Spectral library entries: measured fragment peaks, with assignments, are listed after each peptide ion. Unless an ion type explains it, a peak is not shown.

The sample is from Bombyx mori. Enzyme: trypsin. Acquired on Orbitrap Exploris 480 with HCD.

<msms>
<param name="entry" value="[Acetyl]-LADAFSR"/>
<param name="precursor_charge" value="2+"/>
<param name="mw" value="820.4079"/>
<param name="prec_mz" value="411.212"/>
<ions>
  <Peak MZ="86.097" rel="51" ion="imm. L/I"/>
  <Peak MZ="112.087" rel="2" ion="imm. R-NH3"/>
  <Peak MZ="120.081" rel="11" ion="imm. F"/>
  <Peak MZ="128.107" rel="100" ion="a1"/>
  <Peak MZ="129.113" rel="4" ion="imm. R"/>
  <Peak MZ="158.093" rel="4" ion="y1-NH3"/>
  <Peak MZ="159.077" rel="2" ion="internal-AD-CO"/>
  <Peak MZ="175.120" rel="13" ion="y1"/>
  <Peak MZ="187.071" rel="2" ion="internal-AD"/>
  <Peak MZ="191.118" rel="1" ion="internal-AF-CO"/>
  <Peak MZ="199.145" rel="18" ion="a2"/>
  <Peak MZ="207.114" rel="1" ion="internal-FS-CO"/>
  <Peak MZ="209.129" rel="4" ion="b2-H2O"/>
  <Peak MZ="219.113" rel="1" ion="internal-AF"/>
  <Peak MZ="227.139" rel="5" ion="b2"/>
  <Peak MZ="235.109" rel="2" ion="internal-FS"/>
  <Peak MZ="245.125" rel="8" ion="y2-NH3"/>
  <Peak MZ="258.110" rel="3" ion="internal-ADA"/>
  <Peak MZ="262.152" rel="5" ion="y2"/>
  <Peak MZ="314.172" rel="2" ion="a3"/>
  <Peak MZ="334.141" rel="2" ion="internal-DAF"/>
  <Peak MZ="342.167" rel="4" ion="b3"/>
  <Peak MZ="392.194" rel="4" ion="y3-NH3"/>
  <Peak MZ="409.220" rel="8" ion="y3"/>
  <Peak MZ="462.247" rel="1" ion="y4-H2O"/>
  <Peak MZ="463.233" rel="2" ion="y4-NH3"/>
  <Peak MZ="480.258" rel="38" ion="y4"/>
  <Peak MZ="577.271" rel="3" ion="y5-H2O"/>
  <Peak MZ="578.263" rel="3" ion="y5-NH3"/>
  <Peak MZ="595.285" rel="48" ion="y5"/>
  <Peak MZ="648.309" rel="2" ion="y6-H2O"/>
  <Peak MZ="649.299" rel="1" ion="y6-NH3"/>
  <Peak MZ="666.323" rel="32" ion="y6"/>
</ions>
</msms>
Match probability: 85%